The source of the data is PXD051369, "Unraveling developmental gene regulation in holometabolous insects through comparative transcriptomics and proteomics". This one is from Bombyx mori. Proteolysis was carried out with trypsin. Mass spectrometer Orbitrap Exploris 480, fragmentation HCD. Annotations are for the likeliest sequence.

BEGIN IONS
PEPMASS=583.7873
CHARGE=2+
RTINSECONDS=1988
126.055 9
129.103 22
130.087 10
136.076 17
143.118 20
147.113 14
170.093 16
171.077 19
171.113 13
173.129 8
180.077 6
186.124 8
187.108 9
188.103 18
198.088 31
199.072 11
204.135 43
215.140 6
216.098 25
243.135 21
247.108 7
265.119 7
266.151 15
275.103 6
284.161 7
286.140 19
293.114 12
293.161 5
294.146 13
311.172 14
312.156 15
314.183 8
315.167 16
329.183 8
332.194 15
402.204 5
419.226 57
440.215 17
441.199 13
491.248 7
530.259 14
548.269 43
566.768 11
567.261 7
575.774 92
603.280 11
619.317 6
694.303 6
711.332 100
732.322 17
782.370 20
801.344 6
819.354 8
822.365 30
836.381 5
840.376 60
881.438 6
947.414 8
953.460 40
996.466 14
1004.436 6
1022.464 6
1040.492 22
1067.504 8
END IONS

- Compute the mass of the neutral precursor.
  Neutral mass = 2 × (m/z − 1.00728) = 1165.560 Da.

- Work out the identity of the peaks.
  147.113 y(1) +K
491.248 y(4) +DQT
782.370 y(6) +YQ
881.438 y(7) +V
996.466 y(8) +D
1067.504 y(9) +A
171.113 b(2) +VA
286.140 b(3) +D
548.269 b(5) +VY
129.103 y(1)-H2O
130.087 y(1)-NH3
530.259 b(5)-H2O
143.118 a(2)
136.076 Y immonium

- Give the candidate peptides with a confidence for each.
  VADVYQDQTK, very high
Likely also present: QSLEYESQGK [z=2] - y(2) 204.135, b(2) 216.098, b(3) 329.183, y(3) 332.194, y(4) 419.226, y(6) 711.332, y(7) 840.376, y(8) 953.460, y(9) 1040.492